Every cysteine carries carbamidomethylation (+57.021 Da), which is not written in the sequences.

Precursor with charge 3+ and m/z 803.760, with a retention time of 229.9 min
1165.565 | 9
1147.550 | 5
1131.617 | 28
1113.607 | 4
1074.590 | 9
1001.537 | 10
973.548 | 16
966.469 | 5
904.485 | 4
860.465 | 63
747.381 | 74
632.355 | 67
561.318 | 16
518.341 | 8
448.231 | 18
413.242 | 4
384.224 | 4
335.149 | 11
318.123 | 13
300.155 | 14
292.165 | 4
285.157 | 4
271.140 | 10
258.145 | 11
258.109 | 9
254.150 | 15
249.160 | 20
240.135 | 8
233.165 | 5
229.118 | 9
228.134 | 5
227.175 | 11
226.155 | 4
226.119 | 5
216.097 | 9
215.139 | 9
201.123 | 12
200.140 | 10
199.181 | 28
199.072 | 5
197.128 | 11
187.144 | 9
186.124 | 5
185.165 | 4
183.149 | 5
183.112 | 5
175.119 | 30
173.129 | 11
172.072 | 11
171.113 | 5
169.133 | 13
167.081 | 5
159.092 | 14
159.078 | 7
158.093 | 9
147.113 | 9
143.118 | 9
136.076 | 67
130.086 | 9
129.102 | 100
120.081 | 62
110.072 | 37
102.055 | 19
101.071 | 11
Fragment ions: {"175.119": "y1", "335.149": "y2", "448.231": "y3", "561.318": "y4", "632.355": "y5", "747.381": "y6", "860.465": "y7", "973.548": "y8", "1074.590": "y9", "1131.617": "y10", "1165.565": "b10", "158.093": "y1-NH3", "318.123": "y2-NH3", "1113.607": "y10-H2O", "249.160": "a2", "143.118": "int IG-CO", "171.113": "int IG", "173.129": "int LS-CO", "183.112": "int LS-H2O", "187.144": "int TL-CO", "197.128": "int TL-H2O", "199.181": "int LL-CO", "201.123": "int LS", "215.139": "int TL", "216.097": "int SQ", "227.175": "int LL", "229.118": "int LD", "240.135": "int SIG-H2O", "258.109": "int QE", "258.145": "int SIG", "292.165": "int YK", "300.155": "int LDA", "413.242": "int LLDA", "101.071": "imm(Q)", "102.055": "imm(E)", "136.076": "imm(Y)"}
Top hit: IYKLSSQEESIGTLLDAIICR
Confidence: confident, 99%
Other contenders: nothing close
Chemical formula: C105H177N27O35S; Theoretical neutral mass: 2408.2621 Da; Explained intensity: 64%; Bonds covered: 11 of 20; From protein: EKC/KEOPS complex subunit TPRKB (TPRKB, Q9Y3C4); Position in protein: 148-168

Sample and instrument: Source species: Homo sapiens. The sample: material: peripheral blood mononuclear cells; treatment: inflammatory stimulation; extract: cytoplasmic protein fraction; method: Q Exactive, shotgun LC-MS/MS. The digesting enzyme was trypsin. Fragmentation technique: HCD.